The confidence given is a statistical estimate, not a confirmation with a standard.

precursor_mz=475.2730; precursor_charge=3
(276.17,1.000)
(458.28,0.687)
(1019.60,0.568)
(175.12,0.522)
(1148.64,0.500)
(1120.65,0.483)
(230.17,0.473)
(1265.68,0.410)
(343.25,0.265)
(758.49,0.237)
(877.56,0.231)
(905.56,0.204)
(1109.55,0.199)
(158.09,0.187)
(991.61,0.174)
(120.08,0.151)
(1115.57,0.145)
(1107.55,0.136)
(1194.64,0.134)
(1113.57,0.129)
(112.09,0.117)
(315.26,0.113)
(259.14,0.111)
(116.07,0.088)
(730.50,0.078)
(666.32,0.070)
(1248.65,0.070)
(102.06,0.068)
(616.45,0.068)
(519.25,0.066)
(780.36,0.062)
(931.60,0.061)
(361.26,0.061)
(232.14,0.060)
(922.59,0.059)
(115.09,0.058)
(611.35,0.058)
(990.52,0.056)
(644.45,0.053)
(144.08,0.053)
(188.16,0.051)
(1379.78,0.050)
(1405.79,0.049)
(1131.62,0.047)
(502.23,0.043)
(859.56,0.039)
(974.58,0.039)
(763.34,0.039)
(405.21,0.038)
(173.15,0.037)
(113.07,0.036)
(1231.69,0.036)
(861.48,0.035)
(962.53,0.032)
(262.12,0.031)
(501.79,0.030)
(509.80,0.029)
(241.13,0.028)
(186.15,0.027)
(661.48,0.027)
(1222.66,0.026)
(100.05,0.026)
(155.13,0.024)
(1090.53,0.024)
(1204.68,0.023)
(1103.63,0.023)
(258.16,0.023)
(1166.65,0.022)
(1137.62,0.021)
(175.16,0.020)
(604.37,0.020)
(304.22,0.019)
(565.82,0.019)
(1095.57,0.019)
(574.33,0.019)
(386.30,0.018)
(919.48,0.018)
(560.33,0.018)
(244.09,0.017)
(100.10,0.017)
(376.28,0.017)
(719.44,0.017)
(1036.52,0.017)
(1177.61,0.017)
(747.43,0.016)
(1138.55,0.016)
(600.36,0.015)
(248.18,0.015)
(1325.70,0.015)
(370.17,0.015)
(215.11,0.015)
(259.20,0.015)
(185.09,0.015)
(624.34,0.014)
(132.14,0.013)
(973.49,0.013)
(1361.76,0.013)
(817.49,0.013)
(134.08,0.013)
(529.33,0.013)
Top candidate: [TMT6plex]-GK[TMT6plex]NFNETR
Confidence: firm, 99%
Formula: C56[13C]8H104N16[15N]2O18 | Calculated monoisotopic mass: 1422.7985 Da | Mass error: -0.9 ppm | Backbone bonds with an ion: 7 of 7 | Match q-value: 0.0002 | Order not shown by the fragments: none
Fragment assignments: y_1 175.12; y_2 276.17; y_3 405.21; y_4 519.25; y_5 666.32; y_6 780.36; y_7 1137.62; b_2 644.45; b_3 758.49; b_4 905.56; b_5 1019.60; b_6 1148.64; y_1-NH3 158.09; y_2-H2O 258.16; y_2-NH3 259.14; y_4-NH3 502.23; y_6-NH3 763.34; b_5-NH3++ 501.79; b_6-NH3 1131.62; b_6-H2O++ 565.82; b_7-H2O 1231.69; a_1 259.20; a_2 616.45; a_3 730.50; a_4 877.56; a_5 991.61; a_6 1120.65; int(NE) 244.09; int(NF) 262.12; Imm-E 102.06; Imm-R-NH3 112.09; Imm-F 120.08; cleaved tag 230.17

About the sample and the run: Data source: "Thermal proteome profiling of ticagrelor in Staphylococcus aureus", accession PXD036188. Sample: Staphylococcus aureus. Experimental condition: tmt mix: ticagrelor doses and temperatures (2D thermal proteome profiling). Enzyme used for proteolysis: trypsin. Data were collected on Q Exactive.